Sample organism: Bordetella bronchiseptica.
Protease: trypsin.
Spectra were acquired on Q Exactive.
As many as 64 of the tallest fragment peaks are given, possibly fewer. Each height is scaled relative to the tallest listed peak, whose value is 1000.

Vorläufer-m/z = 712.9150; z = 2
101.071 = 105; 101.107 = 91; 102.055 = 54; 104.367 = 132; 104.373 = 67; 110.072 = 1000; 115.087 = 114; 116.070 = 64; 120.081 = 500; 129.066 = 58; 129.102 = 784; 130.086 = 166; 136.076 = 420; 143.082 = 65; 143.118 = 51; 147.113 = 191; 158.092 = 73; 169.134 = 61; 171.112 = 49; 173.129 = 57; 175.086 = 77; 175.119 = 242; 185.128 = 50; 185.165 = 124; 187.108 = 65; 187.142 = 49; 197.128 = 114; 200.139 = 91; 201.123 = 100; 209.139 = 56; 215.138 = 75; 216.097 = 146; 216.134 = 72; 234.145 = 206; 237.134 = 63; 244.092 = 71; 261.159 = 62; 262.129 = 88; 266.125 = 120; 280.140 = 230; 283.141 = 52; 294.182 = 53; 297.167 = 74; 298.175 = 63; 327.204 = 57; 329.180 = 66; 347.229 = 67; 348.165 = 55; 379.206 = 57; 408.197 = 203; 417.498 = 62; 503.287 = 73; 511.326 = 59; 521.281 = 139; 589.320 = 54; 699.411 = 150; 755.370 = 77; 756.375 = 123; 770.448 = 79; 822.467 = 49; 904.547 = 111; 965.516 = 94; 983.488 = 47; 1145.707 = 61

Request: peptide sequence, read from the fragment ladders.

With m/z 712.9150 and charge 2+, the precursor has a neutral mass of 1423.815 Da.

Take water plus a proton (19.018) as the start and read the y series from the C-terminus:
y1 147.113: +128.095 = K
y2 234.145: +87.032 = S
y3 347.229: +113.084 = L/I
y? 904.547: +557.318 = residues not identified by this step
y? 1145.707: +241.160 = tentatively K + L/I, or L/I + Q, order unknown
Intact peptide (MH+) less the final y ion: 279.12 = residues not identified by this step

b ions: N-terminus first, starting mass one proton (1.007):
b2 143.082: +142.075 = maybe A + A
b3 280.140: +137.058 = H
b4 408.197: +128.057 = Q
b5 521.281: +113.084 = L/I
b? 965.516: +444.235 = residues not identified by this step

Between the cleavages of b 965.516 and y 347.229, by the precursor mass: 113.08 = L/I

These singly charged ions give only part of the sequence: [142.075]HQL[444.235]LLSK. Mass does not tell L from I, so L stands for either.

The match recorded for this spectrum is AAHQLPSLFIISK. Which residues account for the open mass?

- AA: calculated 142.074, observed 142.075
- PSLF: calculated 444.237, observed 444.235
The whole peptide comes to 1423.819 Da, against 1423.815 measured.

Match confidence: 0.99
Fragment annotation: 110.072 is imm H; 129.102 is y1-18; 120.081 is imm F; 280.140 is b3; 234.145 is y2; 408.197 is b4; 147.113 is y1; 130.086 is y1-17; 521.281 is b5; 266.125 is int HQ; 115.087 is a2; 904.547 is y8; 101.071 is imm Q; 201.123 is int SL; 965.516 is b9; 101.107 is imm K; 262.129 is b3-18; 216.134 is y2-18; 347.229 is y3; 143.082 is b2; 298.175 is int LPS; 261.159 is int LF; 1145.707 is y10; 379.206 is int HQL; 173.129 is int SL-28